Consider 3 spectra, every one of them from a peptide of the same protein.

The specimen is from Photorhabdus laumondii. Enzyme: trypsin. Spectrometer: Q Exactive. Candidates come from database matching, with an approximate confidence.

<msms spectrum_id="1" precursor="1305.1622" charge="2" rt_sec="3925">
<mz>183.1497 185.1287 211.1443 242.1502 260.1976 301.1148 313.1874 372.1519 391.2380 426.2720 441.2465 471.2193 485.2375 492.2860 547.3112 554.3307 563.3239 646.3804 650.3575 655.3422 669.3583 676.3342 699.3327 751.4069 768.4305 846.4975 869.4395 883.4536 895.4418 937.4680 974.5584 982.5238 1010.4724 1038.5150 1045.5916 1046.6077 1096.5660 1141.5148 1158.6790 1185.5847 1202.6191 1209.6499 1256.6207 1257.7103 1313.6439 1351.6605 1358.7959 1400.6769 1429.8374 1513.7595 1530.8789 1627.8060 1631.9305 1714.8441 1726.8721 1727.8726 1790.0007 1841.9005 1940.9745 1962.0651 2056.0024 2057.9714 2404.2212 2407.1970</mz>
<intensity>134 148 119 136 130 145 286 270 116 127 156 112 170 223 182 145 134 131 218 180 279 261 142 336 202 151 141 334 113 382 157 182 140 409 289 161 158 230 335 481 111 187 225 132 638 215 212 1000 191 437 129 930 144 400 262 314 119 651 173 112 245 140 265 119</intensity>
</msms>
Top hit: IALGAQDVDVNLSGAFTGETSATMLK, probability 99%
Peak assignments: 185.1287 b2, 242.1502 internal ALG, 260.1976 y2, 313.1874 internal ALGA, 372.1519 internal GAQD, 391.2380 y3, 426.2720 b5, 492.2860 y4, 554.3307 b6, 563.3239 y5, 650.3575 y6, 669.3583 b7, 751.4069 y7, 768.4305 b8, 883.4536 b9, 937.4680 y9, 982.5238 b10, 1038.5150 y10, 1096.5660 b11, 1185.5847 y11, 1209.6499 b12, 1256.6207 y12, 1313.6439 y13, 1400.6769 y14, 1513.7595 y15, 1627.8060 y16, 1726.8721 y17, 1727.8726 y17 isotope, 1841.9005 y18, 1940.9745 y19, 2056.0024 y20, 2407.1970 y24-H2O

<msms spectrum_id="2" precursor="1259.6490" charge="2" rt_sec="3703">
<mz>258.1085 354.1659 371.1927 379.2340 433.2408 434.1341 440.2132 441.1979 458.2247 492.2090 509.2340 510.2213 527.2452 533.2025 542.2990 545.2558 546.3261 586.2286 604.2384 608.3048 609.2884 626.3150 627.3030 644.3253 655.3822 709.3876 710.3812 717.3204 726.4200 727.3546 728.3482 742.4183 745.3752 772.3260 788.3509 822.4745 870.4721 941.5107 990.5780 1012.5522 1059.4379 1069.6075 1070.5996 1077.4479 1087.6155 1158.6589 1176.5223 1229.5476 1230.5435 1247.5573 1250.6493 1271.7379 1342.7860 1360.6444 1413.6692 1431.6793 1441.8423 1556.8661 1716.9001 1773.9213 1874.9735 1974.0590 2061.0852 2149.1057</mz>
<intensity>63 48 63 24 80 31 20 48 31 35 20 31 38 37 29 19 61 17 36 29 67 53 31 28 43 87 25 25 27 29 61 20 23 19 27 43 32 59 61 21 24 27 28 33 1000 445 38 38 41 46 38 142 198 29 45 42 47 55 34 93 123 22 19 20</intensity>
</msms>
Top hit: QELSSVTGC[+57.0215]DVAIAPPALYLSQAK, probability 99%
Peak assignments: 258.1085 b2, 354.1659 b3-NH3, 371.1927 b3, 379.2340 internal IAPP, 433.2408 y4, 434.1341 internal TGC[+57.0215]D, 440.2132 b4-H2O, 441.1979 b4-NH3, 458.2247 b4, 527.2452 b5-H2O, 542.2990 internal PPALY, 545.2558 b5, 546.3261 y5, 626.3150 b6-H2O, 627.3030 b6-NH3, 644.3253 b6, 655.3822 internal PPALYL, 709.3876 y6, 710.3812 y6 isotope, 728.3482 b7-NH3, 745.3752 b7, 822.4745 y7, 1059.4379 b10-H2O, 1069.6075 y10-H2O, 1070.5996 y10-H2O isotope, 1077.4479 b10, 1087.6155 y10, 1158.6589 y11, 1176.5223 b11, 1229.5476 b12-H2O, 1230.5435 b12-H2O isotope, 1247.5573 b12, 1250.6493 parent-H2O++, 1271.7379 y12, 1342.7860 y13, 1360.6444 b13, 1413.6692 b14-H2O, 1431.6793 b14, 1441.8423 y14, 1556.8661 y15, 1716.9001 y16, 1773.9213 y17, 1874.9735 y18, 2061.0852 y20

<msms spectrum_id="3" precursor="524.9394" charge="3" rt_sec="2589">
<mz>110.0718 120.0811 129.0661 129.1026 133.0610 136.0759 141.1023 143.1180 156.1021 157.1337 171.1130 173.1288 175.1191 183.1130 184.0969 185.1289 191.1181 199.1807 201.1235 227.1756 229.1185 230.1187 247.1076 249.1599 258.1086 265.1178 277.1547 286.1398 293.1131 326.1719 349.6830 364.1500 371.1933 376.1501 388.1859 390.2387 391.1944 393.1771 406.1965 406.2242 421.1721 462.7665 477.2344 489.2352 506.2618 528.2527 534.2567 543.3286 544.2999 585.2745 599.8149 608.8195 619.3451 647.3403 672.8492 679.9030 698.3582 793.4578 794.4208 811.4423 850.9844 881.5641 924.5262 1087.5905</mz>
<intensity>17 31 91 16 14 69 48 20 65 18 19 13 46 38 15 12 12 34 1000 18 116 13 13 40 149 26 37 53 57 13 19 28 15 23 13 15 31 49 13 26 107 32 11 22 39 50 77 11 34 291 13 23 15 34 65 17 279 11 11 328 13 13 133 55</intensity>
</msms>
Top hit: DIGAEYIIIGHSER, probability 99%
Peak assignments: 110.0718 imm. H, 129.0661 internal GA, 136.0759 imm. Y, 143.1180 internal IG-CO, 171.1130 internal IG, 175.1191 y1, 199.1807 internal II-CO, 201.1235 a2, 227.1756 internal II, 229.1185 b2, 230.1187 b2 isotope, 249.1599 internal YI-CO, 258.1086 internal GAE, 265.1178 internal EY-CO, 277.1547 internal YI, 286.1398 b3, 293.1131 internal EY, 349.6830 y6++, 364.1500 internal AEY, 371.1933 internal IGAE, 388.1859 internal EYI-H2O, 390.2387 internal YII, 391.1944 y3, 406.1965 internal EYI, 406.2242 y7++, 421.1721 internal GAEY, 462.7665 y8++, 477.2344 internal AEYI, 528.2527 y4, 544.2999 y9++, 585.2745 y5, 599.8149 y10-H2O++, 608.8195 y10++, 672.8492 y12++, 698.3582 y6, 794.4208 y7-NH3, 811.4423 y7, 924.5262 y8, 1087.5905 y9

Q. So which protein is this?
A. Triosephosphate isomerase (tpiA, Q7MYB3).

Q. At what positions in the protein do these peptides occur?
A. QELSSVTGCDVAIAPPALYLSQAK (28-51), IALGAQDVDVNLSGAFTGETSATMLK (59-84), DIGAEYIIIGHSER (85-98).

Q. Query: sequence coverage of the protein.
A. Residue count: 64 covered of 255 total (25%).